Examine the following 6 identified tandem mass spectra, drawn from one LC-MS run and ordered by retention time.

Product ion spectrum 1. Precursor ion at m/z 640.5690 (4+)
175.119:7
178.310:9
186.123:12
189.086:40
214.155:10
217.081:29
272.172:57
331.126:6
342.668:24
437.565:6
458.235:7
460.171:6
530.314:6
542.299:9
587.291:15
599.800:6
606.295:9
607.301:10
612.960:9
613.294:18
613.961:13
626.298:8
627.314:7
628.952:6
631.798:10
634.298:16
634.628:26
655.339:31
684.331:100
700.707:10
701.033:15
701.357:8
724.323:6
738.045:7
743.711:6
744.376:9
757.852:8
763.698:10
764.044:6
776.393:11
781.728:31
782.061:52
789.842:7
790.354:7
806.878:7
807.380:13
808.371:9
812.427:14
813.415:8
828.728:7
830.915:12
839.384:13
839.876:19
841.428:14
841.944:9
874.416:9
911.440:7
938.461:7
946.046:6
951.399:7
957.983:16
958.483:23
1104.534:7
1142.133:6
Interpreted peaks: y1 (175.119); y2 (272.172); y4 (458.235); y6 (684.331); y6²⁺ (342.668); y7 (812.427); y10²⁺ (542.299); y12²⁺ (655.339); y18²⁺ (957.983); y20³⁺ (700.707); y21³⁺ (743.711); y22³⁺ (781.728); b2 (217.081); b3 (331.126); b4 (460.171); b17²⁺ (874.416); b18²⁺ (938.461); b7-H2O (724.323); a2 (189.086); int. GK (186.123); int. PHGEGK (606.295); y22³⁺+i (782.061); y18²⁺+i (958.483)
Best candidate: SENEGKPHGEGKPESLAKPEGEPR
How sure: very likely, 90%
Matched intensity: 56%
Observed mass: 2558.247 Da

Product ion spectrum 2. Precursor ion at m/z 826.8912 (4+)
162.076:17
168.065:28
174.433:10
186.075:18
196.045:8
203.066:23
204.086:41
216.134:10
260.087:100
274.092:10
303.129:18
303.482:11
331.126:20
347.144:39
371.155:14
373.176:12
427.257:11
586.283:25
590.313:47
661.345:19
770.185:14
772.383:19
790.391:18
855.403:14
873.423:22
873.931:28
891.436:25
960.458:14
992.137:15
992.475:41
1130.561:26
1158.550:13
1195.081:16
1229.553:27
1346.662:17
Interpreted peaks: y6 (590.313); y7 (661.345); y8 (790.391); y9 (891.436); y12 (1130.561); y14 (1346.662); y18²⁺ (873.423); y25²⁺ (1195.081); y31³⁺ (992.137); b2 (203.066); b3 (260.087); b4 (331.126); y8-H2O (772.383); a4 (303.129); int. SK (216.134); int. PASD (371.155); int. PASDSK (586.283); y18²⁺+i (873.931); y31³⁺+i (992.475)
Best candidate: SDGAPASDSKPSSTEAAPSSKESPAATEAPSSTAK
How sure: very likely, 90%
Matched intensity: 64%
From protein: Brain acid soluble protein 1 (BASP1, A0A6J2E201)
Observed mass: 3303.536 Da

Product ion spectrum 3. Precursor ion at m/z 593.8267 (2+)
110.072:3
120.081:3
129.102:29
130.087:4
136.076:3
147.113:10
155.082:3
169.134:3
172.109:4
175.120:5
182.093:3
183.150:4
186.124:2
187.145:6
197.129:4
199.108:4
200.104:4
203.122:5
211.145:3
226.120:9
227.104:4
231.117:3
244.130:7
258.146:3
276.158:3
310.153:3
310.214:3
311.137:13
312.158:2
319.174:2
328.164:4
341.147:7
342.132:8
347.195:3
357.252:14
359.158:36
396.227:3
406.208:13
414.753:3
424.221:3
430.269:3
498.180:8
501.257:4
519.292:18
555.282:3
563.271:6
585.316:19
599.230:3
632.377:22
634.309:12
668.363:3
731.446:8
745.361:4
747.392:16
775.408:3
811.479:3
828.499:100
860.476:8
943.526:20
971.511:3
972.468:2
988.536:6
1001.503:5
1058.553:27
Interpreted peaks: y1 (175.120); y3 (319.174); y4 (406.208); y5 (519.292); y6 (632.377); y7 (731.446); y8 (828.499); y8²⁺ (414.753); y9 (943.526); y10 (1058.553); b2 (244.130); b3 (359.158); b5 (555.282); b6 (668.363); y8-NH3 (811.479); b2-H2O (226.120); b2-NH3 (227.104); b3-H2O (341.147); b3-NH3 (342.132); p-NH3²⁺ (585.316); int. PV-CO (169.134); int. PV (197.129); int. PVL (310.214); int. DPV (312.158)
Best candidate: KDDPVLLSSGR
How sure: near certain, 99%
Matched intensity: 59%
From protein: Protein-L-isoaspartate O-methyltransferase (PCMT1, A0A6J2DV60)
Observed mass: 1185.639 Da
Probably mixed in: QAQILASEAEK (2+, m/z 594.32): y1 (147.113); b2 (200.104); y2 (276.158); b3 (328.164); y3 (347.195); y5 (563.271); y6 (634.309); y7 (747.392); y8 (860.476); y9 (988.536)

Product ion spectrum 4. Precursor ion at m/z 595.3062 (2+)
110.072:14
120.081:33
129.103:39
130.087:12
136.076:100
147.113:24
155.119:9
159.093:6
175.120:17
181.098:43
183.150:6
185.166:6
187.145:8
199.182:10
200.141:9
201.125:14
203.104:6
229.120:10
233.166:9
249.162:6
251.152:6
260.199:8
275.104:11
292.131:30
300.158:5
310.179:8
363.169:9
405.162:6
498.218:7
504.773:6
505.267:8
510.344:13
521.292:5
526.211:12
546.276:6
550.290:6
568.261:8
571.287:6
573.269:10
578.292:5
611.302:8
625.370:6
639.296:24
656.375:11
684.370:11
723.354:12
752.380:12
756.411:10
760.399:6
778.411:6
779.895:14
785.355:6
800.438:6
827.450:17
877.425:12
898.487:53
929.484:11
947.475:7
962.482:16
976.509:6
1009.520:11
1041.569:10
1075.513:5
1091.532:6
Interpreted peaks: y1 (147.113); y2 (260.199); y4 (510.344); y5 (625.370); y6 (756.411); y7 (827.450); y8 (898.487); b2 (292.131); b3 (363.169); y1-H2O (129.103); y1-NH3 (130.087); y9-NH3 (1009.520); y9-H2O²⁺ (504.773); y9-NH3²⁺ (505.267); b2-NH3 (275.104); immonium H (110.072); immonium Y (136.076)
Best candidate: YQAAMDHLLK
How sure: near certain, 99%
Matched intensity: 44%
From protein: 15-oxoprostaglandin 13-reductase (ZADH2, A0A6J2BLW1)
Observed mass: 1188.598 Da

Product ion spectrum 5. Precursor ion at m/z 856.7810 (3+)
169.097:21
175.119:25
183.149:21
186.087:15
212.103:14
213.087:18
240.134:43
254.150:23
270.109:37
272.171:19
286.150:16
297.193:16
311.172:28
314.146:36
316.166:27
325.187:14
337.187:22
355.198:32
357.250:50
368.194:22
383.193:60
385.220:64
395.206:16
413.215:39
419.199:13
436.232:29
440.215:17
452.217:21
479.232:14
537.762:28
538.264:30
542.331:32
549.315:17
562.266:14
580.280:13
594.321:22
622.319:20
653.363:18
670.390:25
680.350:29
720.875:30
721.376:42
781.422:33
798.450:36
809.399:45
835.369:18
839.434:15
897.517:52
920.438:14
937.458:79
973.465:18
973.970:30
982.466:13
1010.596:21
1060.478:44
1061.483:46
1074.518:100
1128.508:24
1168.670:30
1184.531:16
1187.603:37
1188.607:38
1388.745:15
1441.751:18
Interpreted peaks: y3 (357.250); y6 (542.331); y7 (670.390); y8 (798.450); y9 (897.517); y10 (1010.596); y12 (1168.670); y14 (1388.745); b3 (186.087); b5 (314.146); b6 (413.215); y7-NH3 (653.363); y8-NH3 (781.422); b6-H2O (395.206); a5 (286.150); a6 (385.220); int. GVP (254.150); int. PAF (316.166); int. AGVP (325.187); int. PAFY (479.232); int. PAFYT (580.280)
Best candidate: AGGAGVPAFYTSTGYGTLVQQGGAPIK
How sure: very likely, 90%
Matched intensity: 32%
From protein: Succinyl-CoA:3-ketoacid-coenzyme A transferase (OXCT1, A0A6J2DZ90)
Observed mass: 2567.321 Da

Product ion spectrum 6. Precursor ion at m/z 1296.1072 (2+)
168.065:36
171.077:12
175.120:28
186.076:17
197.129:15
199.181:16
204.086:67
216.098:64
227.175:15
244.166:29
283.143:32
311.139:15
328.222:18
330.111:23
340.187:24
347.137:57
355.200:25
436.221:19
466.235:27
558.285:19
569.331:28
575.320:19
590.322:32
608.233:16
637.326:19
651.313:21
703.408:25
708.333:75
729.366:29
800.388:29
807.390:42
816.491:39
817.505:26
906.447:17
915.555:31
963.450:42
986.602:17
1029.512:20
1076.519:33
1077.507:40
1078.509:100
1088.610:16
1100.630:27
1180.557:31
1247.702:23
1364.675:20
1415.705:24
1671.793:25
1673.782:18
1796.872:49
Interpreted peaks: y4 (436.221); y6 (651.313); y7 (708.333); y8 (807.390); y11 (1180.557); y13 (1364.675); y16 (1671.793); b2 (216.098); b3 (347.137); b3-NH3 (330.111)
Best candidate: SQMESMLISGYALNC(+57.02)VVGSQGMTK
How sure: very likely, 90%
Matched intensity: 25%
From protein: T-complex protein 1 subunit alpha (TCP1, A0A6J2DSQ7)
Observed mass: 2590.200 Da

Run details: The sample derives from Zalophus californianus. Proteomics of cerebrospinal fluid from stranded California sea lions to find candidate biomarkers of domoic acid toxicosis. Animals were grouped as acute toxicosis (n=8), chronic toxicosis (n=19) or no toxicosis (n=13), with 40 post-mortem CSF samples analysed label-free. Sample conditions: material: cerebrospinal fluid; setting: stranded animals in rehabilitation, collected post-mortem. Protease: trypsin. Mass spectrometer used: Orbitrap Fusion Lumos.